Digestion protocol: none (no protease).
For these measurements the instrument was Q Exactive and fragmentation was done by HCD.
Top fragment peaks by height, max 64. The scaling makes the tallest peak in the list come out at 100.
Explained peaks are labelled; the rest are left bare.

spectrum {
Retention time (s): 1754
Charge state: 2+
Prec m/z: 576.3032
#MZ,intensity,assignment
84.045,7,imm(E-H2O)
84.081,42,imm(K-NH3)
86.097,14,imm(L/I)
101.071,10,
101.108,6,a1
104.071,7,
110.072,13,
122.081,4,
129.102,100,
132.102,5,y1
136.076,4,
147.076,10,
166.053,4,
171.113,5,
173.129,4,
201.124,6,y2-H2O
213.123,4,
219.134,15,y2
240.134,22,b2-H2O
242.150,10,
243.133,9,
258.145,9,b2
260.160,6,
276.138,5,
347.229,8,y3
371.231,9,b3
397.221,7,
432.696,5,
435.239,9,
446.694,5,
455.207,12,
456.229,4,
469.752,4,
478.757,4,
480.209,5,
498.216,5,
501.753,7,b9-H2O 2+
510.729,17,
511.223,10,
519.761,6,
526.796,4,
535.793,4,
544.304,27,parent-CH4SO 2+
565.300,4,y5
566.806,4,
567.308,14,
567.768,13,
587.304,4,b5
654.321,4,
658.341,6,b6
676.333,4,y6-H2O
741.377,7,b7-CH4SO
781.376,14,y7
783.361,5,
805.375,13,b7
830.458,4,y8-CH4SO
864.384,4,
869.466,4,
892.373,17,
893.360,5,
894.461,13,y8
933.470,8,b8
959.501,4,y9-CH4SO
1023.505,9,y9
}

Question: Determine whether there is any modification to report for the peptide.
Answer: Yes, the peptide carries oxidation on M7.

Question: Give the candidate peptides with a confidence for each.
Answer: {"KEISEAM[+15.9949]KSL": "99%"}

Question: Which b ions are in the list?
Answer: b2, b3, b5, b6, b7 and b8.

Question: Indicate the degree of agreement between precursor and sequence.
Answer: Calculated m/z 576.3025 implies an error of +1.3 ppm.

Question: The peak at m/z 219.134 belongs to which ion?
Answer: Identity of m/z 219.134: y2 - the last 2 residues (SL), charge 1+.

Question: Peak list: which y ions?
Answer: y1, y2, y3, y5, y7, y8 and y9.